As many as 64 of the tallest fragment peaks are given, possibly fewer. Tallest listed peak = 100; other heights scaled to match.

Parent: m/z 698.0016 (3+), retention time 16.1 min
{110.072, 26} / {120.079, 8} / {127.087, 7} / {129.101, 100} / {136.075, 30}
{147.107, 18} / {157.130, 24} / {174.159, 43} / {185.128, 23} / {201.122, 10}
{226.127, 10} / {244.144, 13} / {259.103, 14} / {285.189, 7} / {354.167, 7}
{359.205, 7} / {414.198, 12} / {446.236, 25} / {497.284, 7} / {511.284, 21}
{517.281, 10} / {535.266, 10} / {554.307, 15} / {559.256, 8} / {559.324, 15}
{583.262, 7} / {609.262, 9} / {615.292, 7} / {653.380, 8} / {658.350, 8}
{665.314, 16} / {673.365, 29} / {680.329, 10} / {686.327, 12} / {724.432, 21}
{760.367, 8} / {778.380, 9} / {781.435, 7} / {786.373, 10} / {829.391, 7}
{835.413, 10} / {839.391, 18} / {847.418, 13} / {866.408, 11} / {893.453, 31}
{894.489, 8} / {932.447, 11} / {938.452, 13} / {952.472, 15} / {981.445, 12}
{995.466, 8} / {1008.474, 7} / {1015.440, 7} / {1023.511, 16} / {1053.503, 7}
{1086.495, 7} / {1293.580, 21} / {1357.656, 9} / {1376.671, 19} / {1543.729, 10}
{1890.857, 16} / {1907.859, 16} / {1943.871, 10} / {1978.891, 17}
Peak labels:
ion	m/z
y3 +SPR	359.205
y4 +S	446.236
y5 +L	559.324
y6 +N	673.365
y8 +GY	893.453
y9 +D	1008.474
y12 +GNN	1293.580
y14 +HL	1543.729
y15(2+) +N	829.391
y17 +SY	1907.859
y18 +A	1978.891
b2 +IA	185.128
b6	686.327
y17-NH3	1890.857
y18-NH3(2+)	981.445
b9-H2O	952.472
immonium H	110.072
immonium Y	136.075
Likeliest peptide: IASYNHLGNNDGYNLSSPR
Chance of being right: 99%
Modifications: none
Formula: C89H134N28O31
Monoisotopic mass: 2090.9770 Da
Precursor mass error: +2.9 ppm
Intensity explained: 34%
Measured neutral mass: 2090.983 Da
Order taken from the database: S3-Y4, G8-N10, G12-Y13, S17-R19

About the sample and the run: enzyme=trypsin.